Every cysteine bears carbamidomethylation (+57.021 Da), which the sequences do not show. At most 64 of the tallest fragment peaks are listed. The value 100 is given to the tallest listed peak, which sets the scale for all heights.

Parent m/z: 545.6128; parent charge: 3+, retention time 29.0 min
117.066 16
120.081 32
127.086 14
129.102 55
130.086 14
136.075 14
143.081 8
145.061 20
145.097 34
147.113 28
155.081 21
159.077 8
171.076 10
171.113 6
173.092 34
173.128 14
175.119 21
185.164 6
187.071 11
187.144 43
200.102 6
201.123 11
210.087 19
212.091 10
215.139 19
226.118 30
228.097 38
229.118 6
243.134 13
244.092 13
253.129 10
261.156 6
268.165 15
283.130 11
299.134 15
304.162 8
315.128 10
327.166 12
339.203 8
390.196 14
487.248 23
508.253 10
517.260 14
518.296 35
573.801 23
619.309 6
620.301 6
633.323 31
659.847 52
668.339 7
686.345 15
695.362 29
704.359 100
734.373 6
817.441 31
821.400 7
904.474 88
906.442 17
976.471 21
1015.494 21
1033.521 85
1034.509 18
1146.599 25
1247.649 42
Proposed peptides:
  GSTAATIQ(deam)SIADKNEK 99%
PTMs: deamidation on Q8 | Calculated monoisotopic mass: 1633.8159 Da | Share of listed intensity explained: 74% | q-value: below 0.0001 | Source protein: SMP domain-containing protein (SMACR_03184, A0A8S9A5M4) | Protein positions: 103-118 | Organism: Sordaria macrospora | Residues whose order the peaks leave open: G1-S2, N14-E15
Peak annotations: 147.113 = y1, 390.196 = y3, 518.296 = y4, 633.323 = y5, 704.359 = y6, 817.441 = y7, 904.474 = y8, 1033.521 = y9, 517.260 = y9^2, 1146.599 = y10, 573.801 = y10^2, 1247.649 = y11, 659.847 = y12^2, 695.362 = y13^2, 145.061 = b2, 129.102 = y1-H2O, 130.086 = y1-NH3, 686.345 = y6-H2O, 1015.494 = y9-H2O, 508.253 = y9-H2O^2, 228.097 = b3-H2O, 299.134 = b4-H2O, 117.066 = a2, 143.081 = int. AA, 145.097 = int. TA-CO, 155.081 = int. TA-H2O, 159.077 = int. AD-CO, 173.092 = int. TA, 173.128 = int. SI-CO, 187.071 = int. AD, 187.144 = int. TI-CO, 201.123 = int. SI, 215.139 = int. TI, 243.134 = int. IQ(deam), 244.092 = int. NE

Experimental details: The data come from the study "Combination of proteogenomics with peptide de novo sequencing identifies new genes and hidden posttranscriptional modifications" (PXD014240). The sample was obtained from Sordaria macrospora. Recorded for this sample: strain: R19027 (wild type); genotype: wild type; genome: PRJNA391581; material: mycelium; time: 7 days; medium: BMM liquid medium; method: trypsin digestion, pH 8. The protease used was trypsin.